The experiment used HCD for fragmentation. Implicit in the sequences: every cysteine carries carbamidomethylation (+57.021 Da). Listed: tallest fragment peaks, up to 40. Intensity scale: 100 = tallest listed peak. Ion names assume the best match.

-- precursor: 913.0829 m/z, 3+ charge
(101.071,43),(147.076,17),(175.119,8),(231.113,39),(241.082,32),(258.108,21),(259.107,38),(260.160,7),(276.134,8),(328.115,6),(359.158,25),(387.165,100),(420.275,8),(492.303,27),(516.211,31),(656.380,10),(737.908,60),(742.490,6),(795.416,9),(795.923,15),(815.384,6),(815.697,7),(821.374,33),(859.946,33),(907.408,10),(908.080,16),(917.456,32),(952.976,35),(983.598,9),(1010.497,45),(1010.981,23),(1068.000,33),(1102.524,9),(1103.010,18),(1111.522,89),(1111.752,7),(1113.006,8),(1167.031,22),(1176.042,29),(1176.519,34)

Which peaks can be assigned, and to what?
101.07: imm. Q
175.12: y1
231.11: a2
258.11: QE internal
259.11: b2
276.13: FQ internal
387.17: b3
420.28: y7++
492.30: y9++
516.21: b4
656.38: y12++
737.91: y13++
742.49: y6
795.42: y14++
795.92: y14++ 13C
859.95: y15++
907.41: prec-NH3+++
917.46: y16++
952.98: y17++
983.60: y9
1010.50: y18++
1068.00: y19++
1102.52: y20-H2O++
1103.01: y20-NH3++
1111.52: y20++
1167.03: y21-H2O++
1176.04: y21++

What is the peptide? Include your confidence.
  [-17.0265]-QFQESDDADEDYGRDSGPPTKKIR - confident

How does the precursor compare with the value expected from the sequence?
The m/z calculates to 913.0827, so the error is +0.2 ppm.

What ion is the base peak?
The ion observed at m/z 387.165 is b3. It represents the first 3 residues (QFQ), charge 1+.